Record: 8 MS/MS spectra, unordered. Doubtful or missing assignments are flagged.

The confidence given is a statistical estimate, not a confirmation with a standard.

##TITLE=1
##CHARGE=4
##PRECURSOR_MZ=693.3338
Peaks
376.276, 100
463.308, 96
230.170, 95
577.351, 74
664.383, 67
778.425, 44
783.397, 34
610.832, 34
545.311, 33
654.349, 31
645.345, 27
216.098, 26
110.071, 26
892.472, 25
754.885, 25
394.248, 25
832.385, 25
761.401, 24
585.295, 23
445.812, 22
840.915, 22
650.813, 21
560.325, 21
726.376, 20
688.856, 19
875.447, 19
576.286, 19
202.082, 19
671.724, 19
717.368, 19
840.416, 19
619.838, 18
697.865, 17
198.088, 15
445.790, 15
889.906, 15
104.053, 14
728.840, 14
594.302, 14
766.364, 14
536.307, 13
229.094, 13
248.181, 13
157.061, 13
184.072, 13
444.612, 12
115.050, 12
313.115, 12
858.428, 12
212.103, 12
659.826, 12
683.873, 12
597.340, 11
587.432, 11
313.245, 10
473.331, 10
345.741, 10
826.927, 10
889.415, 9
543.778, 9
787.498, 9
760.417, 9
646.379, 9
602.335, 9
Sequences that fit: {"[TMT6plex]-K[TMT6plex]MS[Phospho]GGSTMSSGGGNTNNSNSK[TMT6plex]": "80%", "[TMT6plex]-K[TMT6plex]MSGGS[Phospho]TMSSGGGNTNNSNSK[TMT6plex]": "15%"}
The doubt is over which residue is modified.
Peak labels (best match): immonium M at 104.053, internal GG at 115.050, internal NS-H2O at 184.072, internal NT-H2O at 198.088, internal NS at 202.082, internal NT at 216.098, internal NN at 229.094, cleaved tag at 230.170, y1 at 376.276, b3-H3PO4^2 at 394.248, y2 at 463.308, b6^2 at 543.778, b7-H3PO4^2 at 545.311, y3-NH3 at 560.325, y3 at 577.351, b7-H2O^2 at 585.295, b1 at 587.432, b7^2 at 594.302, b8-H3PO4^2 at 610.832, y4-H2O at 646.379, b8-H2O^2 at 650.813, b9-H3PO4^2 at 654.349, b8^2 at 659.826, y4 at 664.383, b10-H3PO4^2 at 697.865, b11-H3PO4^2 at 726.376, b12-H3PO4^2 at 754.885, y5-H2O at 760.417, y5-NH3 at 761.401, b11-H2O^2 at 766.364, y5 at 778.425, b13-H3PO4^2 at 783.397, b3-H3PO4 at 787.498, b13^2 at 832.385, b14-H3PO4^2 at 840.416, b14-H3PO4^2 13C at 840.915, y6-NH3 at 875.447, b14^2 at 889.415, y6 at 892.472

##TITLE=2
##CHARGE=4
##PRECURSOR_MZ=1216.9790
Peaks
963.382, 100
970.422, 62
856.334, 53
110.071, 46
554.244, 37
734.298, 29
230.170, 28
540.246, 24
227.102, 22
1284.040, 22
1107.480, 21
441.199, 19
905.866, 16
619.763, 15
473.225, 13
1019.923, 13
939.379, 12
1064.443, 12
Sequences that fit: {"[TMT6plex]-FSEMMDHMGGDEDVDLPEVDGADDDS[Phospho]QDS[Phospho]DDEK[TMT6plex]M[Oxidation]PDLE": "60%", "none of these": "40%"}
Peak labels: immonium H at 110.071, internal PE at 227.102, cleaved tag at 230.170, internal PEVD at 441.199, y4 at 473.225, b7^2 at 554.244, b8^2 at 619.763, b11^2 at 734.298, b13^2 at 856.334, b14^2 at 905.866, b15^2 at 963.382, b6 at 970.422, b16^2 at 1019.923, b7 at 1107.480

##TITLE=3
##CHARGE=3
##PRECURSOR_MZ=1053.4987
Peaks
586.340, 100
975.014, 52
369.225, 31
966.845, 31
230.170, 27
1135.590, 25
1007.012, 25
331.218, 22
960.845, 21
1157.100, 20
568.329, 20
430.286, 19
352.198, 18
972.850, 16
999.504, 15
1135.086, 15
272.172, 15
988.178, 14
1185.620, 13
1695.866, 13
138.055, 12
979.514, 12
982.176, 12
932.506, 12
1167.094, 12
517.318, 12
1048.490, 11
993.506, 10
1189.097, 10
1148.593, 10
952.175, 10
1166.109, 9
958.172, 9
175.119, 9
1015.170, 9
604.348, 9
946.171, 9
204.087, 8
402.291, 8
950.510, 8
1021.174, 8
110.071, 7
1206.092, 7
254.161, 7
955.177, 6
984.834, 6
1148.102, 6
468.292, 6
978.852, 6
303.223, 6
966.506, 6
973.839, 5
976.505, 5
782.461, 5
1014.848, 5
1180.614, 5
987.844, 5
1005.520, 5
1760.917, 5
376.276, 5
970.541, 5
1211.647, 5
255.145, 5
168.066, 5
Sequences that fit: {"[TMT6plex]-TVSS[Phospho]PPTS[Phospho]PRPGSAATM[Oxidation]ASSTSNIVPPR": "75%", "[TMT6plex]-TVSSPPT[Phospho]S[Phospho]PRPGSAATM[Oxidation]ASSTSNIVPPR": "10%", "none of these": "15%"}
The doubt is over which residue is modified.
Peak labels (best match): y1 at 175.119, cleaved tag at 230.170, y2-H2O at 254.161, y2-NH3 at 255.145, y2 at 272.172, a1 at 303.223, b1 at 331.218, y3-NH3 at 352.198, y3 at 369.225, a2 at 402.291, b2 at 430.286, y4 at 468.292, b3 at 517.318, b4-H3PO4 at 586.340, y20-CH4SO^2 at 975.014, y20^2 at 1007.012, b8-H3PO4 at 1048.490, y24-H3PO4^2 at 1189.097, y18-CH4SO at 1695.866

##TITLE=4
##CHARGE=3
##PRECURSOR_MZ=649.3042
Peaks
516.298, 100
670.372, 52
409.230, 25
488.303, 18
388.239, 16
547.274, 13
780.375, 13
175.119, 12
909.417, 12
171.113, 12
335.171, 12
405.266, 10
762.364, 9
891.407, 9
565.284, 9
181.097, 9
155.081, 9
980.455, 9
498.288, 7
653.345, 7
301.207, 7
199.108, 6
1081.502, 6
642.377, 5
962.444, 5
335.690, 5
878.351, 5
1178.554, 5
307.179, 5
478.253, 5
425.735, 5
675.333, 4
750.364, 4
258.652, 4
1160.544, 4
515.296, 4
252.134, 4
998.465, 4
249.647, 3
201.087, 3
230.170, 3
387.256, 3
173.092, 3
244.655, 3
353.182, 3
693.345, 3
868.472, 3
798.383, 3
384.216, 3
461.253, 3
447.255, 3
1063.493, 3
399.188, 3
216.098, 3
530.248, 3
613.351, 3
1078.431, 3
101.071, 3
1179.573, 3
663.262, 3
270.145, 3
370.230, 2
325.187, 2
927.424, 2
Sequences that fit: {"[TMT6plex]-ASQPGPTAESQSS[Phospho]PHR": "98%"}
Peak labels: immonium Q at 101.071, internal PG at 155.081, internal PT-CO at 171.113, internal TA at 173.092, y1 at 175.119, internal PT-H2O at 181.097, internal PT at 199.108, internal AE at 201.087, internal SQ at 216.098, cleaved tag at 230.170, internal PGP at 252.134, internal PTA at 270.145, b1 at 301.207, internal PGPT at 353.182, b2-H2O at 370.230, b2 at 388.239, internal PTAE at 399.188, y3 at 409.230, y4-H3PO4 at 478.253, a3 at 488.303, b3-H2O at 498.288, b3 at 516.298, y5-H3PO4 at 565.284, b4 at 613.351, a5 at 642.377, b5-NH3 at 653.345, y5 at 663.262, b5 at 670.372, y6-H3PO4 at 693.345, y7-H3PO4 at 780.375, b7 at 868.472, y7 at 878.351, y8-H3PO4 at 909.417, y9-H3PO4 at 980.455, y9 at 1078.431, y10-H3PO4 at 1081.502, y11-H3PO4 at 1178.554

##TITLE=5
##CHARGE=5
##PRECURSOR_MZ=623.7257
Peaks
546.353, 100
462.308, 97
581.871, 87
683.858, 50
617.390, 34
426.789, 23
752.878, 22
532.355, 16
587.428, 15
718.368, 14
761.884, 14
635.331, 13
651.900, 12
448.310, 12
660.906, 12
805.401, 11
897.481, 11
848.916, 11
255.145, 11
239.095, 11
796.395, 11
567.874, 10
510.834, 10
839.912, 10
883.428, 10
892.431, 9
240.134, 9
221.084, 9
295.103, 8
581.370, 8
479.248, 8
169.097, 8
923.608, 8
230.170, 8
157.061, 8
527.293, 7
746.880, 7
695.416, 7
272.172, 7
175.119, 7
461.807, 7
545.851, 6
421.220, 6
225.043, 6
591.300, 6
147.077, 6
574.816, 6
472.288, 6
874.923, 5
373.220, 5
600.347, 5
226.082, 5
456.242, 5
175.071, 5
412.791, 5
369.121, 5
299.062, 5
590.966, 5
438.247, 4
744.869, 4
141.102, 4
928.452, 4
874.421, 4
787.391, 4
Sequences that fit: {"[TMT6plex]-K[TMT6plex]PPAAPAAASSSSS[Phospho]PSERPAEQVTPR": "98%"}
Peak labels: internal PA-CO at 141.102, internal SS-CO at 147.077, internal SS-H2O at 157.061, internal PA at 169.097, internal SS at 175.071, y1 at 175.119, cleaved tag at 230.170, internal PAA at 240.134, y2-NH3 at 255.145, y2 at 272.172, y3 at 373.220, b4^2 at 426.789, y12^3 at 456.242, b5^2 at 462.308, y4 at 472.288, b6^2 at 510.834, y9^2 at 527.293, b7^2 at 546.353, b8^2 at 581.871, b1 at 587.428, y5 at 600.347, b9^2 at 617.390, y11^2 at 635.331, b10-H2O^2 at 651.900, b10^2 at 660.906, y12^2 at 683.858, b11-H2O^2 at 695.416, y13-H3PO4^2 at 718.368, y14-H3PO4^2 at 761.884, y15-H3PO4^2 at 805.401, y16-H3PO4^2 at 848.916, y17-H3PO4^2 at 892.431, y8 at 897.481, b5 at 923.608

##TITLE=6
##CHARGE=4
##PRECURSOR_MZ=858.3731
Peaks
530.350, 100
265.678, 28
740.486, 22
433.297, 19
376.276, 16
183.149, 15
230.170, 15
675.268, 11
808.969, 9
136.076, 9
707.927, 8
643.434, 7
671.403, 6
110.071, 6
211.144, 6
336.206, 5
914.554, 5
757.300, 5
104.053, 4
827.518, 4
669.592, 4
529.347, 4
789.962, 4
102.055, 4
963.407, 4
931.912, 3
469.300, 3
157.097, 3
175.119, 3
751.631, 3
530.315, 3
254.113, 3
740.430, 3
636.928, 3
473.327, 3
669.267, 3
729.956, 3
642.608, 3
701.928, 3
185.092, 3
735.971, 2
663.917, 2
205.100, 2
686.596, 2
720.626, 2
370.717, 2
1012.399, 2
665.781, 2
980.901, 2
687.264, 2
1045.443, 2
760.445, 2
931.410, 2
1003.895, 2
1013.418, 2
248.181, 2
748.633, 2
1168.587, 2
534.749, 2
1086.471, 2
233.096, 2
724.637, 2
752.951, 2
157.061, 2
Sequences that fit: {"[TMT6plex]-GRLDS[Phospho]TEM[Oxidation]DHS[Phospho]ENEDYTMSSPLPGK[TMT6plex]": "85%", "[TMT6plex]-GRLDST[Phospho]EM[Oxidation]DHS[Phospho]ENEDYTMSSPLPGK[TMT6plex]": "5%"}
The doubt is over which residue is modified.
Peak labels (best match): immonium E at 102.055, immonium M at 104.053, immonium H at 110.071, immonium Y at 136.076, internal SP-CO at 157.097, internal PL-CO at 183.149, internal SP at 185.092, internal TM-CO at 205.100, internal PL at 211.144, cleaved tag at 230.170, internal TM at 233.096, y3^2 at 265.678, b4^2 at 336.206, b5-H3PO4^2 at 370.717, y1 at 376.276, y2 at 433.297, y3 at 530.350, b7^2 at 534.749, y4 at 643.434, b9^2 at 665.781, b4 at 671.403, b15^3 at 707.927, b5-H3PO4 at 740.430, y5 at 740.486, y6 at 827.518, y7 at 914.554, b15-H3PO4^2 at 1012.399

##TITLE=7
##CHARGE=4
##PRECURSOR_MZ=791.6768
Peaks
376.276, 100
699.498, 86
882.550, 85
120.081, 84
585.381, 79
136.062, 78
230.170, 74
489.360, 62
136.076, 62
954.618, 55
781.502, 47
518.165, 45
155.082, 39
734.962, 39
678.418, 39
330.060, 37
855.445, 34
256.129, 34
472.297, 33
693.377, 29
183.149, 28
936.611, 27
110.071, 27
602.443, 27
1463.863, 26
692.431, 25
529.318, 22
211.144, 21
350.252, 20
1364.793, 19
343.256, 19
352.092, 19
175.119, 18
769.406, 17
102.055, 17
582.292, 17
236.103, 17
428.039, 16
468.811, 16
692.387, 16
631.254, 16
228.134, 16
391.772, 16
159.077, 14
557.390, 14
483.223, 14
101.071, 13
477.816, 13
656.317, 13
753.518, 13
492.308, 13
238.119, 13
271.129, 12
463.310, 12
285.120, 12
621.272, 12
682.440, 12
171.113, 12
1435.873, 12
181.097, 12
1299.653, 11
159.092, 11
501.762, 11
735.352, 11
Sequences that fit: {"[TMT6plex]-IEIPVTPTS[Phospho]QSVPSS[Phospho]PSIPGTPILK[TMT6plex]": "15%", "[TMT6plex]-IEIPVTPTSQS[Phospho]VPSS[Phospho]PSIPGTPILK[TMT6plex]": "10%", "[TMT6plex]-IEIPVTPTSQSVPSS[Phospho]PS[Phospho]IPGTPILK[TMT6plex]": "10%", "[TMT6plex]-IEIPVTPTSQSVPS[Phospho]S[Phospho]PSIPGTPILK[TMT6plex]": "10%", "none of these": "55%"}
The doubt is over which residue is modified.
Peak labels (best match): immonium Q at 101.071, immonium E at 102.055, cleaved tag at 230.170, internal PGT-H2O at 238.119, internal PGT at 256.129, b1 at 343.256, y4^2 at 350.252, internal PSS[Phospho] at 352.092, y1 at 376.276, y5-H2O^2 at 391.772, y7-H2O^2 at 468.811, b2 at 472.297, y7^2 at 477.816, y2 at 489.360, a3 at 557.390, b3 at 585.381, y3 at 602.443, b4 at 682.440, y4 at 699.498, b5 at 781.502, b6 at 882.550, y7-H2O at 936.611, y7 at 954.618

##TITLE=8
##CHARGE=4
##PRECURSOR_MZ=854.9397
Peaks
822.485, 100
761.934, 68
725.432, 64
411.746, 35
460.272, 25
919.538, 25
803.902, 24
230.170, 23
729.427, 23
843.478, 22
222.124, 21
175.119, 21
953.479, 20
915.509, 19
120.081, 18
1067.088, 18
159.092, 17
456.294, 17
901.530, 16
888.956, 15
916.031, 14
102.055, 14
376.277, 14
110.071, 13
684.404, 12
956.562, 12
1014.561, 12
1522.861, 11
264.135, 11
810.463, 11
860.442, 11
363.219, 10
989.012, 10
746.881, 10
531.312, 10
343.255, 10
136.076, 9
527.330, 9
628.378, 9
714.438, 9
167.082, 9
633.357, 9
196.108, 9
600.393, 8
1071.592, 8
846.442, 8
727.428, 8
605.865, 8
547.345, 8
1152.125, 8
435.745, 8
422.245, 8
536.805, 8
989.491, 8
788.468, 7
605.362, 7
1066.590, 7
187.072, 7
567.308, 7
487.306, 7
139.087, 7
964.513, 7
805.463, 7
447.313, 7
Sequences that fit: {"[TMT6plex]-LSGINEIPRPFS[Phospho]PPITSNTS[Phospho]PPPTAPLAR": "90%"}
Peak labels: immonium E at 102.055, immonium F at 120.081, y1 at 175.119, cleaved tag at 230.170, b1 at 343.255, y7^2 at 363.219, y8^2 at 411.746, y4 at 456.294, y9^2 at 460.272, b3 at 487.306, y5 at 527.330, b4 at 600.393, b9^2 at 605.362, b9^2 13C at 605.865, y6 at 628.378, b5 at 714.438, y7 at 725.432, b11^2 at 727.428, b12-H3PO4^2 at 761.934, y8-NH3 at 805.463, b13-H3PO4^2 at 810.463, y8 at 822.485, b6 at 843.478, y9-H2O at 901.530, y9 at 919.538, b7 at 956.562, b15^2 at 964.513, b18-H3PO4^2 at 1066.590, b18-H3PO4^2 13C at 1067.088, b12-H3PO4 at 1522.861

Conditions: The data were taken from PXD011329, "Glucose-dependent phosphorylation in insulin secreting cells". Species of origin: Rattus norvegicus. Cleaved with trypsin. Mass spectrometer: LTQ Orbitrap Elite.